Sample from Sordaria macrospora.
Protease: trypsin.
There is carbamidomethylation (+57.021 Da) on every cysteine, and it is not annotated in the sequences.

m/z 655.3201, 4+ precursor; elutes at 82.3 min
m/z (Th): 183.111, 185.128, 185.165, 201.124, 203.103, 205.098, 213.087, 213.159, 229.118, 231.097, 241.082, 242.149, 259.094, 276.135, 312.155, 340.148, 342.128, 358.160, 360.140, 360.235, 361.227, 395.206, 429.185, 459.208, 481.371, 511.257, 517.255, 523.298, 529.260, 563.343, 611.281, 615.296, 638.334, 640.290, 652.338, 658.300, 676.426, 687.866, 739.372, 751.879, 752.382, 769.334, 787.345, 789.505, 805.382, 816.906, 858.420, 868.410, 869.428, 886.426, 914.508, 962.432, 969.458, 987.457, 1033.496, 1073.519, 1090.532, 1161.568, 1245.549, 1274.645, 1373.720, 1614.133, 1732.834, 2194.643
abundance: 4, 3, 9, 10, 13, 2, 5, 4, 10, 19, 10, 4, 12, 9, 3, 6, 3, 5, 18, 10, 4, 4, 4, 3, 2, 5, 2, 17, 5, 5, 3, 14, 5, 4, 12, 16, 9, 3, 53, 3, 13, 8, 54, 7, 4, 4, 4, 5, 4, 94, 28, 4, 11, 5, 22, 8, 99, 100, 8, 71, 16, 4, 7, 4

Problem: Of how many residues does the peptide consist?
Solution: The peptide is 23 residues long.

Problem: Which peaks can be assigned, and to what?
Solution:
y3 +GRK 360.235
y4 +Y 523.298
y5 +E 652.338
y6 +S 739.372
y8 +FF 1033.496
y8^2+ 517.255
y9 +G 1090.532
y10 +A 1161.568
y11 +L 1274.645
y12 +V 1373.720
y13^2+ +E 751.879
b5 529.260
b6 +E 658.300
b7 +E 787.345
b8 +V 886.426
b9 +T 987.457
b11 +EE 1245.549
b16 1732.834
y7-17 869.428
y9-17 1073.519
b5-18 511.257
b6-18 640.290
b7-18 769.334
b8-18 868.410
b9-18 969.458
b16-17^2+ 858.420
VT-18 internal 183.111
LA internal 185.128
VL-28 internal 185.165
VT internal 201.124
TE-28 internal 203.103
GF internal 205.098
TE-18 internal 213.087
VL internal 213.159
EV internal 229.118
TE internal 231.097
EE-18 internal 241.082
LAG internal 242.149
EE internal 259.094
AGF internal 276.135
EEV-18 internal 340.148
TEE-18 internal 342.128
EEV internal 358.160
TEE internal 360.140
EEVT internal 459.208

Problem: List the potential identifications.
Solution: GDVKEEEVTEEVLAGFFSEYGRK (prob. 0.99)

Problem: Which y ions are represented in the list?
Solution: y3, y4, y5, y6, y8, y9, y10, y11, y12 and y13.

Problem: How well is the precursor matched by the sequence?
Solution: Calculation gives m/z 655.3210, hence an error of -1.3 ppm.